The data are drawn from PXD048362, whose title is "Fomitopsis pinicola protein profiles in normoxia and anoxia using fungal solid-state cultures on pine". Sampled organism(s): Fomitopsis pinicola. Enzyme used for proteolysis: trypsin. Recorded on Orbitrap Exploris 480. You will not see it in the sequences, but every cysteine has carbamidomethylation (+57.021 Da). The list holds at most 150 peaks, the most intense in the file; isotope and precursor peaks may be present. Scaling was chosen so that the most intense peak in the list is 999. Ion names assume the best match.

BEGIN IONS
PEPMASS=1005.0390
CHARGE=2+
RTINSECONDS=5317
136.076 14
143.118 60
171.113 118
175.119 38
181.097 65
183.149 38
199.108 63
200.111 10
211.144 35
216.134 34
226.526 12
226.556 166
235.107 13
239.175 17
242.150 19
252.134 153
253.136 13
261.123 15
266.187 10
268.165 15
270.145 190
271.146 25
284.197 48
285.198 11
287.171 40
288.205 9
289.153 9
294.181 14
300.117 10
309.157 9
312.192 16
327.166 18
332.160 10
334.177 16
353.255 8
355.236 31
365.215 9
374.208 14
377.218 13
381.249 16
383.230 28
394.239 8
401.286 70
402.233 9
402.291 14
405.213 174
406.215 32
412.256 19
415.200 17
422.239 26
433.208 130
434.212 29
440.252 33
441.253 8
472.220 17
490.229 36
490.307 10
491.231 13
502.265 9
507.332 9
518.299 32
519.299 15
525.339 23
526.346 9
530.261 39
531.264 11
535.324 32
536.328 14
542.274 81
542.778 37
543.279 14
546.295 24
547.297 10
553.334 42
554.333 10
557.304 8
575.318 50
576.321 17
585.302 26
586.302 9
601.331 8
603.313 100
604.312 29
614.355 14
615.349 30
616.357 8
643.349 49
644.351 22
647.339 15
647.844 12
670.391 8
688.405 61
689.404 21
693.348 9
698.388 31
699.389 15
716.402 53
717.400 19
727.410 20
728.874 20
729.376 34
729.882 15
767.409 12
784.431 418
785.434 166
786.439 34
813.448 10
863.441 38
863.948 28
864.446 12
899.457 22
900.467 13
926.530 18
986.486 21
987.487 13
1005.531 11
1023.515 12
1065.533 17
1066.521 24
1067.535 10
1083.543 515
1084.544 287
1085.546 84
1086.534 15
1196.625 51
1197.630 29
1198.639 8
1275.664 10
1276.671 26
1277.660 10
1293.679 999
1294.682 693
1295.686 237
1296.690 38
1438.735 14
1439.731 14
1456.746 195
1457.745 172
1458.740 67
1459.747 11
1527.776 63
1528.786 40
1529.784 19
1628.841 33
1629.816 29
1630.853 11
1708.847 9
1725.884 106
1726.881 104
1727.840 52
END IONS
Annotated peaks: 175.119 -> y1, 288.205 -> y2, 401.286 -> y3, 727.410 -> y7, 784.431 -> y8, 899.457 -> y9, 986.486 -> y10, 1083.543 -> y11, 542.274 -> y11++, 1196.625 -> y12, 1293.679 -> y13, 647.339 -> y13++, 1456.746 -> y14, 728.874 -> y14++, 1527.776 -> y15, 1628.841 -> y16, 1725.884 -> y17, 863.441 -> y17++, 171.113 -> b2, 284.197 -> b3, 381.249 -> b4, 553.334 -> b6, 716.402 -> b7, 813.448 -> b8, 926.530 -> b9, 767.409 -> y8-NH3, 1065.533 -> y11-H2O, 1066.521 -> y11-NH3, 1275.664 -> y13-H2O, 1438.735 -> y14-H2O, 1708.847 -> y17-NH3, 266.187 -> b3-H2O, 535.324 -> b6-H2O, 698.388 -> b7-H2O, 143.118 -> a2, 353.255 -> a4, 525.339 -> a6, 688.405 -> a7, 181.097 -> int PT-H2O, 183.149 -> int LP-CO, 199.108 -> int PT, 211.144 -> int LP, 235.107 -> int AY, 252.134 -> int PTA-H2O, 261.123 -> int YP, 270.145 -> int PTA, 294.181 -> int LPT-H2O, 300.117 -> int PSD, 312.192 -> int LPT, 332.160 -> int AYP, 374.208 -> int YPI, 383.230 -> int LPTA, 433.208 -> int PTAY, 530.261 -> int PTAYP, 643.349 -> int PTAYPI, 136.076 -> immonium Y, 200.111 -> int PT isotope, 253.136 -> int PTA-H2O isotope, 271.146 -> int PTA isotope, 285.198 -> b3 isotope, 402.291 -> y3 isotope, 434.212 -> int PTAY isotope, 526.346 -> a6 isotope, 531.264 -> int PTAYP isotope, 536.328 -> b6-H2O isotope, 542.778 -> y11++ isotope, 543.279 -> y11++ 2nd isotope, 554.333 -> b6 isotope, 644.351 -> int PTAYPI isotope, 647.844 -> y13++ isotope, 689.404 -> a7 isotope, 699.389 -> b7-H2O isotope, 717.400 -> b7 isotope, 729.376 -> y14++ isotope, 729.882 -> y14++ 2nd isotope, 785.434 -> y8 isotope, 786.439 -> y8 2nd isotope, 863.948 -> y17++ isotope, 864.446 -> y17++ 2nd isotope, 900.467 -> y9 isotope, 987.487 -> y10 isotope, 1084.544 -> y11 isotope, 1085.546 -> y11 2nd isotope, 1197.630 -> y12 isotope, 1198.639 -> y12 2nd isotope, 1294.682 -> y13 isotope, 1295.686 -> y13 2nd isotope, 1296.690 -> y13 3rd isotope, 1439.731 -> y14-H2O isotope, 1457.745 -> y14 isotope, 1458.740 -> y14 2nd isotope, 1459.747 -> y14 3rd isotope, 1528.786 -> y15 isotope, 1529.784 -> y15 2nd isotope, 1726.881 -> y17 isotope
Call: GILPTAYPIPSDGPGGDLLR, very strong
PTMs: none
Molecular formula: C91H145N23O28
Calculated mass: 2008.0629 Da
Mass error: +0.3 ppm
Matched intensity: 83%
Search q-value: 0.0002
Source protein: Intradiol ring-cleavage dioxygenases domain-containing protein (FOMPIDRAFT_1123737, S8FNJ1)
Precursor neutral mass: 2008.063 Da
Order taken from the database: G1-I2, P14-D17